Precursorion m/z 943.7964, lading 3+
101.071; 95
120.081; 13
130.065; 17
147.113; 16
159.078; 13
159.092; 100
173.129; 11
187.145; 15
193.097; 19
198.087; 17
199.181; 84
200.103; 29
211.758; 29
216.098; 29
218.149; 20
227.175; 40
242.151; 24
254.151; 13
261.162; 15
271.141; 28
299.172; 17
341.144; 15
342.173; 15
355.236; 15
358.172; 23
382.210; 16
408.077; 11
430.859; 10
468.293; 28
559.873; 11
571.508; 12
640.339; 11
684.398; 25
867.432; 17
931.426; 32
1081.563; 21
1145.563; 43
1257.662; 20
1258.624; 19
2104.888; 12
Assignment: LLQSAAQAVSDEDGWLTLGSM[Oxidation]GN[Deamidated]HIAK - high
PTMs: oxidation on M21 and deamidation on N23
Elemental formula: C121H193N33O43S
Precursor mass error: +0.8 ppm
Explained intensity: 70%
Cleavages seen: 8 of 26
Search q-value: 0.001
From protein: NYN domain-containing protein (H16_A3546, Q0K5W6)
Taxon: Cupriavidus necator
Observed mass: 2828.367 Da
Peak identities: {"y1": 147.113, "y2": 218.149, "y4": 468.293, "y6": 640.339, "y9": 931.426, "y11": 1145.563, "b2": 227.175, "b3": 355.236, "y9-CH4SO": 867.432, "y11-CH4SO": 1081.563, "a2": 199.181, "internal-SA": 159.078, "internal-QS-H2O": 198.087, "internal-AQ": 200.103, "internal-QS": 216.098, "internal-LQ": 242.151, "internal-AAQ": 271.141, "internal-QAV": 299.172, "internal-QSAA": 358.172, "immonium Q": 101.071, "immonium W": 159.092}

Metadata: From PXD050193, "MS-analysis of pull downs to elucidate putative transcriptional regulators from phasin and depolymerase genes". This sample is of Cupriavidus necator H16 origin. The sample: strain: Re2058/pCB113 (derived from H16); material: promoter pull-down eluate from crude protein extract; medium: mineral salts medium with canola oil and urea; treatment: promoter DNA pull-down. Proteolysis: trypsin. Recorded on Q Exactive HF. Charge deconvolution was applied to those fragments whose charge was readable.